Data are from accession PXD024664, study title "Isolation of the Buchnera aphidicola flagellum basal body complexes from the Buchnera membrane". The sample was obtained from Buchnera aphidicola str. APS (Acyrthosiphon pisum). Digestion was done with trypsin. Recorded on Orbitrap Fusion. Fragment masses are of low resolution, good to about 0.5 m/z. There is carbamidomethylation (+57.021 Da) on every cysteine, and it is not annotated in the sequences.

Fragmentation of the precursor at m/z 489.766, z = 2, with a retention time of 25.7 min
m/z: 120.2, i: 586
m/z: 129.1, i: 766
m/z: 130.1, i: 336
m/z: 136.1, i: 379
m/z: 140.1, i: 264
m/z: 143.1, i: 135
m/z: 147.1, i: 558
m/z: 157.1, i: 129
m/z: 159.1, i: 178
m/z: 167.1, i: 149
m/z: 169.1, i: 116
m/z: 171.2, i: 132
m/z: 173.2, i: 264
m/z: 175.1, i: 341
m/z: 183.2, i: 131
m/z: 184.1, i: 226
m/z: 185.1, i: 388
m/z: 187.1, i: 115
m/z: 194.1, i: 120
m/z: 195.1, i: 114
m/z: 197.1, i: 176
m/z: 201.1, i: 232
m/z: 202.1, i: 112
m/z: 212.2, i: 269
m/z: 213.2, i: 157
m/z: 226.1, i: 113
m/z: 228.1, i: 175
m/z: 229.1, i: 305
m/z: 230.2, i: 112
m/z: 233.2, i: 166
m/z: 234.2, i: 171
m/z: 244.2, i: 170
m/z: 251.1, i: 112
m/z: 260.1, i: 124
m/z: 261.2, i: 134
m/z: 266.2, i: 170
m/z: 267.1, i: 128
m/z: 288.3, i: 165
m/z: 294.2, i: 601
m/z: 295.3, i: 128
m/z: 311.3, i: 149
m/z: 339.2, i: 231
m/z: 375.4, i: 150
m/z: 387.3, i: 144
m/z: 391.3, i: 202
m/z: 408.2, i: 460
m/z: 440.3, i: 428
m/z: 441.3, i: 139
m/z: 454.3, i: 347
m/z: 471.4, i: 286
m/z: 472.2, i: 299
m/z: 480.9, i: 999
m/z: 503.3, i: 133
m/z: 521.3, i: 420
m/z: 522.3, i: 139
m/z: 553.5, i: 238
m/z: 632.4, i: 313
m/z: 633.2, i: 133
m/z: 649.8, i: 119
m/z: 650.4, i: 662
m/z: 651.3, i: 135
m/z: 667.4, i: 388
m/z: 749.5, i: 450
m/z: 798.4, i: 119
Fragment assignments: y1 = 147.1, y2 = 294.2, y3 = 408.2, y4 = 521.3, y4 2+ = 261.2, y5 = 650.4, y6 = 749.5, y6 2+ = 375.4, y1-H2O = 129.1, y3-NH3 = 391.3, b2-H2O = 212.2, b3-H2O = 311.3, b4-H2O = 440.3, b6-H2O = 667.4, prec-H2O 2+ = 480.9, F immonium = 120.2, b4-H2O iso1 = 441.3, y4 iso1 = 522.3, y5 iso1 = 651.3
Peptide: QTVEINFK - 99%
Mods: none
Molecular formula: C44H71N11O14
Calculated monoisotopic mass: 977.5182 Da
Share of listed intensity explained: 47%
Bond coverage: 6 of 7
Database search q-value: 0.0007
Neutral mass: 977.517 Da
Residues the ladder does not order: Q1-T2